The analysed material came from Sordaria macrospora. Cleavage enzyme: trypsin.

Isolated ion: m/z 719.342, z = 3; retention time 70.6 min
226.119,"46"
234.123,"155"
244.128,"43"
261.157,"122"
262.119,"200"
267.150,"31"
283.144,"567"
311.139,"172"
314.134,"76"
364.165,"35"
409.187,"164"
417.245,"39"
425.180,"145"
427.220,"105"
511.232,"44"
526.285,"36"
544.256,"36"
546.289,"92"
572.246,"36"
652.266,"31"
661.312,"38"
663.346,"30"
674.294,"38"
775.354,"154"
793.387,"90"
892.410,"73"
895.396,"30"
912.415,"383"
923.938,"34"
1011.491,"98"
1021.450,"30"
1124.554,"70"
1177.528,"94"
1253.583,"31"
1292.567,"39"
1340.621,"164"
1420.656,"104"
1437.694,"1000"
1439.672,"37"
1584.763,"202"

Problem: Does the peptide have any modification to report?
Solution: No, none to report.

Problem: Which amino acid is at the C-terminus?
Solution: K = lysine.

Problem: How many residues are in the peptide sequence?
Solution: 18 amino acid residues.

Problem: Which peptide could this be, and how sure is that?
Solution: YFNFFPSELVHNDEGVNK - firm

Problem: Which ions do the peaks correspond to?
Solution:
1437.694 → y13
283.144 → a2
912.415 → y8
1584.763 → y14
262.119 → internal-FN
311.139 → b2
409.187 → internal-FNF
1340.621 → y12
234.123 → internal-FN-CO
775.354 → y7
425.180 → b3
261.157 → y2
427.220 → internal-PSEL
1420.656 → y13-NH3
1011.491 → y9
546.289 → y5
314.134 → internal-PSE
1124.554 → y10
244.128 → y2-NH3
417.245 → y4
661.312 → y6
526.285 → internal-PSELV
544.256 → a4
572.246 → b4
895.396 → y8-NH3
663.346 → internal-PSELVH

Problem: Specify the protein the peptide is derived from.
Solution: VOC domain-containing protein (SMACR_03010, A0A8S8ZFN0), residues 192 to 209.

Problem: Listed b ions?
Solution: b2, b3 and b4.

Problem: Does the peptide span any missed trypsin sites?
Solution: No.